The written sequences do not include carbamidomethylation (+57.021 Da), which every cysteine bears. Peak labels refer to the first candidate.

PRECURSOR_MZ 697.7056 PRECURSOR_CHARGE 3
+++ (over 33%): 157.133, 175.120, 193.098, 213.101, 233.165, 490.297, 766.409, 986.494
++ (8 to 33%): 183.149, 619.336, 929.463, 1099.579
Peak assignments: 175.120 -> y1 | 490.297 -> y4 | 619.336 -> y5 | 766.409 -> y6 | 929.463 -> y7 | 986.494 -> y8 | 1099.579 -> y9 | 233.165 -> a2
Peptide call: FLGQAAYLQLGYFETLTR [probable]
Modifications: none
Elemental formula: C99H147N23O27
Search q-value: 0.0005
Residues whose order the peaks leave open: F1-Q9, T15-T17

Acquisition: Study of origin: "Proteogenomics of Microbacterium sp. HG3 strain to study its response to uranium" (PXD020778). The sample was taken from Microbacterium sp. Sample details: strain: HG3. Proteins were subjected to digestion with trypsin. Mass spectrometer used: Q Exactive HF.